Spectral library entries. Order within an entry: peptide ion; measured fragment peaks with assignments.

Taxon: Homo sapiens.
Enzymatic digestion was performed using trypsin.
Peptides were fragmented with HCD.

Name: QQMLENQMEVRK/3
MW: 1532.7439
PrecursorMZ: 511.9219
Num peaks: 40
101.071 46 a1
102.055 48 immonium E
104.053 88 immonium M
129.066 59
129.102 42 y1-H2O
130.086 20 y1-NH3
147.113 34 y1
185.165 71
212.103 25
213.160 22
217.136 48 int(ML-CO)
226.082 28
239.114 25 b2-H2O
240.097 74 b2-NH3
240.134 21
245.132 20 int(ML)
370.153 30 b3-H2O
371.137 41 b3-NH3
387.203 35 y6-NH3++
402.282 48 y3
452.736 47 y7++
483.238 52 b4-H2O
500.243 24
505.919 29 precursor-H2O+++
508.252 50 y8-H2O++
517.258 65 y8++
531.324 90 y4
532.827 27
573.800 78 y9++
612.280 44 b5-H2O
621.652 23
639.318 57 y10++
662.365 100 y5
694.839 20 y11-NH3++
726.319 20 b6-H2O
773.398 19 y6-NH3
790.423 32 y6
809.377 60
904.464 34 y7
1033.509 27 y8
ID confidence: 99%

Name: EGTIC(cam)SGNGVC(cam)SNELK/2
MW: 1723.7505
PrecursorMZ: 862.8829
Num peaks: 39
129.102 22 y1-H2O
130.086 9 y1-NH3
133.043 18 immonium C(cam)
147.112 26 y1
178.053 12
187.071 11 b2
242.111 9
260.196 10 y2
270.108 45 b3-H2O
275.636 7
288.119 59 b3
337.187 20
355.196 42
365.181 11
373.210 13
383.192 41 b4-H2O
476.158 7
503.281 14 y4
543.221 10 b5-H2O
590.312 22 y5
662.779 15 y12++
733.305 8
750.349 56 y6
751.340 8
763.368 15
845.373 8
858.333 7 b9-H2O
906.436 34 y8
1003.447 10 y9-NH3
1020.470 20 y9
1077.503 50 y10
1078.472 9
1147.499 9 y11-NH3
1164.526 99 y11
1165.513 14
1215.554 11
1307.536 13 y12-NH3
1324.558 100 y12
1325.542 24
ID confidence: 99%

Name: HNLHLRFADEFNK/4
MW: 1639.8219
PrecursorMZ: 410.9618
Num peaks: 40
102.055 13 immonium E
110.071 78 immonium H
120.081 100 immonium F
129.102 54 y1-H2O
130.086 18 y1-NH3
133.061 5
147.113 17 y1
200.139 4
207.087 4
209.092 7
226.118 23
237.632 24
244.128 7 y2-NH3
251.630 9 b4++
252.108 29 b2
257.817 5 b6+++
261.155 11 y2
297.508 7
321.187 7
330.518 5 b8+++
347.182 18 b3-H2O
365.193 15 b3
368.861 32 b9+++
377.710 6 b6-NH3++
386.222 8 b6++
402.203 7
406.461 5 precursor-H2O++++
408.223 9 y3
459.756 5 b7++
495.273 6 b8++
502.253 7 b4
544.274 6 b9-NH3++
552.787 54 b9++
570.295 12 y9++
603.317 21
608.802 5
617.309 47 b10++
732.367 6
853.466 5
967.504 6
ID confidence: 99%

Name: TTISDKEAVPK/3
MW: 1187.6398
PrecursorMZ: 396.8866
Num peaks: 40
102.055 6 immonium E
110.071 43
112.076 7
119.049 20
120.081 60
129.102 51 y1-H2O
130.086 54 y1-NH3
136.075 100
147.043 7
147.112 26 y1
157.097 14
175.107 29 a2
185.092 6 b2-H2O
187.144 27
203.102 14 b2
226.154 17 y2-H2O
233.164 14
240.133 5
244.165 63 y2
251.149 8
258.145 7
283.143 7
379.928 6
428.239 6
437.237 28 y8++
449.721 5
493.779 18 y9++
500.229 5 b5-H2O
503.278 5
506.233 20
531.239 5
543.303 5
544.310 7
585.754 8
626.291 6
630.307 17
644.320 5
690.316 5
743.393 10
873.466 17 y8
ID confidence: 99%